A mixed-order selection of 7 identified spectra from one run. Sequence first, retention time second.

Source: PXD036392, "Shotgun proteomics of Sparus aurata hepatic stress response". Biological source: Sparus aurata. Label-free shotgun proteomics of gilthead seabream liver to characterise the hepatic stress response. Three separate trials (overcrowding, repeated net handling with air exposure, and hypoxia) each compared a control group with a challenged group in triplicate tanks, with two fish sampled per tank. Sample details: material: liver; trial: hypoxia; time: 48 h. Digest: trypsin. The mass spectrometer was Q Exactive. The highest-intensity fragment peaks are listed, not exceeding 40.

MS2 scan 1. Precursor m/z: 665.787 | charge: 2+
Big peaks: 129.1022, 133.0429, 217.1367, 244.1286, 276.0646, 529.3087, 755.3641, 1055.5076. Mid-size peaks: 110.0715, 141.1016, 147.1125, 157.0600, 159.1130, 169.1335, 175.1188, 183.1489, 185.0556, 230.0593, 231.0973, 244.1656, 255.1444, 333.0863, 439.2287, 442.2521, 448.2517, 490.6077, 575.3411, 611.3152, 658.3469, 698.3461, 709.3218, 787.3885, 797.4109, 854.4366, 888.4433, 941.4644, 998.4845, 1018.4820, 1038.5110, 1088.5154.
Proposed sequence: C(cam)DGGSVGSYTATR 0.99
Interpreted peaks: y7 (755.36); y11 (1055.51); a1 (133.04); b2 (276.06); GSV internal (244.13); y1 (175.12); y9 (941.46); y8 (854.44); y10 (998.48); y4 (448.25); y6 (698.35); y5 (611.32); b3 (333.09)
Elution time: 26.8 minutes

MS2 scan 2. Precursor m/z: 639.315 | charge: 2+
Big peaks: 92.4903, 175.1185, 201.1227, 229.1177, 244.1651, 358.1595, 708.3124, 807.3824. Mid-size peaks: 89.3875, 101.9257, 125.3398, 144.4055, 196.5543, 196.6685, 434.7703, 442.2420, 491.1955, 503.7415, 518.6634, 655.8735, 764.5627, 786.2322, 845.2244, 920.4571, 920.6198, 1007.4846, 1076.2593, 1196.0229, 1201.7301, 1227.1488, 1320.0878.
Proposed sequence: IDEIVTSSEER 0.99
Interpreted peaks: b3 (358.16); y7 (807.38); y6 (708.31); b2 (229.12); a2 (201.12); y1 (175.12); y8 (920.46)
Elution time: 38.2 minutes

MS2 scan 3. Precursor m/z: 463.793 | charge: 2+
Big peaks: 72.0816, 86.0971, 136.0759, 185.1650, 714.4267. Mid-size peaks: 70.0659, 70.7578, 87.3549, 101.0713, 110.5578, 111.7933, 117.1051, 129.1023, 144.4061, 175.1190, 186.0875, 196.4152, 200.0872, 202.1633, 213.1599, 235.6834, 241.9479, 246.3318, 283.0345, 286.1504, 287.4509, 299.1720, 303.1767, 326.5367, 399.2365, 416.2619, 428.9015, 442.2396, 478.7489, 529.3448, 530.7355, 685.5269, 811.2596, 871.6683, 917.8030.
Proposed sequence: LVGQIIQR 0.99
Interpreted peaks: L/I immonium (86.10); a2 (185.17); y6 (714.43); V immonium (72.08); y1 (175.12); y3 (416.26); b2 (213.16); y2-NH3 (286.15); y2 (303.18); GQ internal (186.09); y4 (529.34); GQI internal (299.17); Q immonium (101.07); y3-NH3 (399.24)
Elution time: 41.7 minutes

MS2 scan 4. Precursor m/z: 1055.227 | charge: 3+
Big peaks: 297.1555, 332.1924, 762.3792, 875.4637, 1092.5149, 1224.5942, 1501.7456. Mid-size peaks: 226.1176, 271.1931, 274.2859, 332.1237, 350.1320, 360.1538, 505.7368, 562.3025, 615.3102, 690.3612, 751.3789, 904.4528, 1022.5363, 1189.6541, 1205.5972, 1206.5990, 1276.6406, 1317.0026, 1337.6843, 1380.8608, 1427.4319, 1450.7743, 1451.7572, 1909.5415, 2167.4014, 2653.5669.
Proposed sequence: FPFDAAIIFSDILVIPQALGMDVQMVQGK 0.98
Interpreted peaks: y14 (1501.75); b11 (1224.59); PQA internal (297.16); b7 (762.38); b8 (875.46); y10 (1092.51); y3 (332.19); PQ internal (226.12); b12 (1337.68); y14(2+) (751.38); b11-H2O (1206.60); y5 (562.30); y27-NH3(2+) (1451.76); y6 (690.36); y12 (1276.64); y8 (904.45); FSD internal (350.13); y11 (1205.60); FSD-H2O internal (332.12); PFD internal (360.15); b9 (1022.54); PFDAAI internal (615.31); b13 (1450.77)
Elution time: 158.2 minutes

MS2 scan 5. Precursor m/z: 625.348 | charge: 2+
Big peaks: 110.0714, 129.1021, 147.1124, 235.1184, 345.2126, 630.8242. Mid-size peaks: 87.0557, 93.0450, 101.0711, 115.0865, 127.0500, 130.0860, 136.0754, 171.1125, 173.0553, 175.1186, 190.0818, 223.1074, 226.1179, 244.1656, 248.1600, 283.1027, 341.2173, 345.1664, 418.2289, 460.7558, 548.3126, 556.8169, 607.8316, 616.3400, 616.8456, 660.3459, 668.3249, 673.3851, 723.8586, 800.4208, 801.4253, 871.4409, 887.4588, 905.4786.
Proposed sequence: HPQTITLNPTK 0.99
Interpreted peaks: H immonium (110.07); y1-H2O (129.10); b2 (235.12); y3 (345.21); y1 (147.11); parent-H2O(2+)+i (616.85); parent-H2O(2+) (616.34); y1-NH3 (130.09); PQ internal (226.12); b3-H2O (345.17); Q immonium (101.07); y10(2+) (556.82); b8 (905.48); y2 (248.16); y6 (673.39); N immonium (87.06); b6-H2O (660.35)
Elution time: 27.1 minutes

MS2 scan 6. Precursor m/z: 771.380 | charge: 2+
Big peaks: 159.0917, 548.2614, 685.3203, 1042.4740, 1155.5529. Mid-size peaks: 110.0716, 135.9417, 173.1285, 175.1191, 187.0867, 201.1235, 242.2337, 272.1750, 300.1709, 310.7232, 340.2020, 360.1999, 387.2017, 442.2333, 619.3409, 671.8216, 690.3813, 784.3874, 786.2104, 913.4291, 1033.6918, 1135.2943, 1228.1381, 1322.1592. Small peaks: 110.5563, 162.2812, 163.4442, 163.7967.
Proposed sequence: SLWLEEVHGMANR 0.99
Interpreted peaks: W immonium (159.09); y6 (685.32); y9 (1042.47); y10 (1155.55); y5 (548.26); y7 (784.39); y8 (913.43); b3 (387.20); a2 (173.13); y1 (175.12); b2 (201.12); H immonium (110.07); LW-CO internal (272.18); LW internal (300.17); y3 (360.20)
Elution time: 87.0 minutes

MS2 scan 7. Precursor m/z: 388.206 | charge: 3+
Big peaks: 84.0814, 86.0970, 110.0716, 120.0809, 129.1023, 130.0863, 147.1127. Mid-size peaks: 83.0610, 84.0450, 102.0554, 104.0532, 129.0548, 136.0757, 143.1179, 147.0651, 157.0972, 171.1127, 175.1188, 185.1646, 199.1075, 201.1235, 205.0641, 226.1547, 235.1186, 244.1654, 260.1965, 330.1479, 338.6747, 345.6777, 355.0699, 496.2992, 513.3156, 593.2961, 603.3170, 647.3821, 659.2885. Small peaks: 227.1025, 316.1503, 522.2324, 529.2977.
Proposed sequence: HPEASHMLLK 0.99
Interpreted peaks: H immonium (110.07); L/I immonium (86.10); K-NH3 immonium (84.08); y1-H2O (129.10); y1 (147.11); y1-NH3 (130.09); M immonium (104.05); b6(2+) (330.15); E-H2O immonium (84.05); E immonium (102.06); b2 (235.12); y2 (260.20); PE-CO internal (199.11); b6 (659.29); b5 (522.23); PE internal (227.10)
Elution time: 22.7 minutes